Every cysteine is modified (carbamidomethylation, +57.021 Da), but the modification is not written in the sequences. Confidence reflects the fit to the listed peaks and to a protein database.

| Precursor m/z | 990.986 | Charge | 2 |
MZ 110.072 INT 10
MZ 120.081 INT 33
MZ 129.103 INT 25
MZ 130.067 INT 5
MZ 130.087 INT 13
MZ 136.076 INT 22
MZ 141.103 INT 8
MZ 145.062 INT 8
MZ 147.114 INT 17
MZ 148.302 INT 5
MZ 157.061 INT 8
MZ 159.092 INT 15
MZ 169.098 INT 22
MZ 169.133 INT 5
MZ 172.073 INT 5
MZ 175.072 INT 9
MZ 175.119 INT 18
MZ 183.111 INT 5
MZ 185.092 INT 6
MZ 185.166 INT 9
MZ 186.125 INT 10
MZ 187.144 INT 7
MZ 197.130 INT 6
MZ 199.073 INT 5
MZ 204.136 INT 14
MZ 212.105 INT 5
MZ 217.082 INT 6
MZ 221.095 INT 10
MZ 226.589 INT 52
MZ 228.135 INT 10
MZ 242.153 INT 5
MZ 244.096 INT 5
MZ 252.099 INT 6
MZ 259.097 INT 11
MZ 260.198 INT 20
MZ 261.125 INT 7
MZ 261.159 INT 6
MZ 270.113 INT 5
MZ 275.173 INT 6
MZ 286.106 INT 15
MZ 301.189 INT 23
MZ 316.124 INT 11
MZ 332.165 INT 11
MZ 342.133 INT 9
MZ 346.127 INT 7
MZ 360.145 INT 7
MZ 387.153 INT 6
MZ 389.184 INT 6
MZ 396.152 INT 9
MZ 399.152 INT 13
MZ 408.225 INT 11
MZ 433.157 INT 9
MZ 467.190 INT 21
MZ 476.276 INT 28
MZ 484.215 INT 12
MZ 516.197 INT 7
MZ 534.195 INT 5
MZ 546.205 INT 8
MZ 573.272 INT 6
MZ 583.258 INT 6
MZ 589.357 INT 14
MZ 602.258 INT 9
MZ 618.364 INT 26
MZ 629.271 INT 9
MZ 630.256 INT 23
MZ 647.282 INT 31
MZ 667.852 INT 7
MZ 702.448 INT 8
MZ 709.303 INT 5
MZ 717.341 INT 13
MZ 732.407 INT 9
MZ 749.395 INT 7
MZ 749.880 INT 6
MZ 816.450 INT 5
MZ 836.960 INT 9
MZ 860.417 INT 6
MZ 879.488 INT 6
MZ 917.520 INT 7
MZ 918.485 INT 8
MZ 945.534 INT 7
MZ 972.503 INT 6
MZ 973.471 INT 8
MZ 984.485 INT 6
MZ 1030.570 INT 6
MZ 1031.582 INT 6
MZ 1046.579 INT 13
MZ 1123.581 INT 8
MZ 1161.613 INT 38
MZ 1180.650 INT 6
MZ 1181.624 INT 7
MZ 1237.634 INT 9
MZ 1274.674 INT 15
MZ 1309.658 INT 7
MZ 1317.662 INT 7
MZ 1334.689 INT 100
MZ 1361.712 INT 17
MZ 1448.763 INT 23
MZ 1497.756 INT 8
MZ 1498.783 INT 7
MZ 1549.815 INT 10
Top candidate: GSGNPAYPGGPFFNPLGFGK
Conf.: 0.99
Elemental formula: C94H129N23O25
From protein: Photosystem I chlorophyll a/b-binding protein 3-1, chloroplastic (LHCA3, Q9SY97)
Taxon: Arabidopsis thaliana
Precursor neutral mass: 1979.957 Da
Cleavage: one end was not made by the enzyme
Fragment ions: 120.08 -> F immonium; 129.10 -> y1-H2O; 130.09 -> y1-NH3; 136.08 -> Y immonium; 145.06 -> b2; 147.11 -> y1; 186.13 -> y2-H2O; 204.14 -> y2; 212.11 -> int(PGG); 316.12 -> b4; 332.17 -> int(PAY); 389.18 -> int(AYPG); 396.15 -> b5-NH3; 408.23 -> y4; 467.19 -> b6-NH3; 484.22 -> b6; 618.36 -> y6; 629.27 -> b7-H2O; 630.26 -> b7-NH3; 647.28 -> b7; 667.85 -> y13++; 732.41 -> y7; 879.49 -> y8; 1123.58 -> y10; 1237.63 -> y12; 1317.66 -> y13-NH3; 1334.69 -> y13; 1497.76 -> y14

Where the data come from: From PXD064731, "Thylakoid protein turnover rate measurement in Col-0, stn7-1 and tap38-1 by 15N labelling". Species of origin: Arabidopsis thaliana. Sample details: strain: Col-0; genotype: wild type; treatment: 15N metabolic labelling. Protein cleavage by trypsin. Fragment spectra were generated by HCD and measured on Orbitrap Exploris 240.